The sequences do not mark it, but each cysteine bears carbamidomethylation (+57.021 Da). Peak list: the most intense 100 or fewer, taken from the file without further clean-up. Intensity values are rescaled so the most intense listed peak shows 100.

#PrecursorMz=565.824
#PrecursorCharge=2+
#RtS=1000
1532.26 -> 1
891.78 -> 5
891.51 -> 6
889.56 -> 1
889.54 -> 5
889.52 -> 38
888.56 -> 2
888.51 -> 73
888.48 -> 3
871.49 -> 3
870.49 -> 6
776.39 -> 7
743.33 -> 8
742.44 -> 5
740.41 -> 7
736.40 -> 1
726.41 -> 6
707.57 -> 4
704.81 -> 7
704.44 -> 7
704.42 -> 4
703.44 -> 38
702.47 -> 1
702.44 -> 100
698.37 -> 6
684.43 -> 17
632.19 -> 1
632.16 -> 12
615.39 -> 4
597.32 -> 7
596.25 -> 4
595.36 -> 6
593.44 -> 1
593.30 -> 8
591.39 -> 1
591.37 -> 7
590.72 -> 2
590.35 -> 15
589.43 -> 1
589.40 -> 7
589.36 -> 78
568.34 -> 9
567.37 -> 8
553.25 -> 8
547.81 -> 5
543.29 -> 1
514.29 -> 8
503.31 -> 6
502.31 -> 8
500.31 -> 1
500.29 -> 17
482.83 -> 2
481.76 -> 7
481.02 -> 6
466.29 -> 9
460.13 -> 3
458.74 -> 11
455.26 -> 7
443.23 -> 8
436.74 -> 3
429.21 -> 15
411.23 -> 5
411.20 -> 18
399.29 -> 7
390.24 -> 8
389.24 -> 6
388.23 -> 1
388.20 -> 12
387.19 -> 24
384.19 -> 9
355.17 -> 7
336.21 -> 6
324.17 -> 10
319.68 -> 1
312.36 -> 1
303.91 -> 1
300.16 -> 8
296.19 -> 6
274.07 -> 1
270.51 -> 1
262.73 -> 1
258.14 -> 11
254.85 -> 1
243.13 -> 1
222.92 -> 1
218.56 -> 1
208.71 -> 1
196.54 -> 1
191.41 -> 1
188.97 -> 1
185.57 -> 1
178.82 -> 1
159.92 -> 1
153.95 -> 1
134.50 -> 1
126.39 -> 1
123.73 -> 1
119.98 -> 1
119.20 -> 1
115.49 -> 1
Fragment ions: y6 at 702.44, y5 at 589.36, y7 at 888.51, y6 M+1 at 703.44, y7 M+1 at 889.52, b3-H2O at 411.20, int LWLS at 500.29, y6-H2O at 684.43, b3 at 429.21, y4 at 502.31, y3 at 389.24, b2 at 243.13
Proposed sequence: ELWLSLIEK
Chance of being right: 99%
Modified residues: none; Elemental formula: C54H87N11O15; Monoisotopic mass: 1129.6383 Da; Share of listed intensity explained: 51%; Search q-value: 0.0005; Species: Mus musculus; Neutral mass: 1129.633 Da; Stretches of unproven order: E1-L2, I7-K9

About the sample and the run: The sample was obtained from Mus musculus. Experimental condition: method: nanoLC-MS/MS, timsTOF Pro. The digesting enzyme was trypsin.